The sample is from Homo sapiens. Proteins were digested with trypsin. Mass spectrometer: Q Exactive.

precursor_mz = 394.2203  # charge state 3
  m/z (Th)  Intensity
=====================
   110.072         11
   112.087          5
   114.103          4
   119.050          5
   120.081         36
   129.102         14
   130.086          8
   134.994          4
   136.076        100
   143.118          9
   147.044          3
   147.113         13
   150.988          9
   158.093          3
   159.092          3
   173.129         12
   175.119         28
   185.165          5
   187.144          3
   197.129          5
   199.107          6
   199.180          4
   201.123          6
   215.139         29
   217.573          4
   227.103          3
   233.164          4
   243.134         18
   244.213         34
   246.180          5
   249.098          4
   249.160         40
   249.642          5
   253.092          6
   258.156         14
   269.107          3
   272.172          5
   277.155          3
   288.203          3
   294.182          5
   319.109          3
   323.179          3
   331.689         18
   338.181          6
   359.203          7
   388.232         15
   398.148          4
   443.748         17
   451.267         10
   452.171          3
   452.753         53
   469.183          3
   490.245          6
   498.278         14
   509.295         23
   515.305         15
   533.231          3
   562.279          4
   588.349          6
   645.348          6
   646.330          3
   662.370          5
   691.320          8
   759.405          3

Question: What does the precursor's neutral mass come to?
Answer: 1179.639 Da, the result of (m/z minus 1.00728) times 3.

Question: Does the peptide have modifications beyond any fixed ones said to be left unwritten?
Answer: No, there is none to report.

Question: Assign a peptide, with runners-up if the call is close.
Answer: YIEIFPSRR, probability 0.99

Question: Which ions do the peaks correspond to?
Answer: 136.08 immonium Y; 452.75 y7^2+; 249.16 a2; 120.08 immonium F; 215.14 internal IE-CO; 175.12 y1; 509.30 y8^2+; 331.69 y5^2+; 243.13 internal IE; 443.75 y7-H2O^2+; 388.23 y6^2+; 515.31 y4; 258.16 y4^2+; 498.28 y4-NH3; 645.35 y5-NH3; 662.37 y5; 249.64 y4-NH3^2+; 112.09 immonium R-NH3; 277.16 b2; 323.18 y5-NH3^2+; 158.09 y1-NH3

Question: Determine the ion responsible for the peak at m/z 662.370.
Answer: At m/z 662.370 the ion is y5, which denotes the last 5 residues (FPSRR), charge 1+.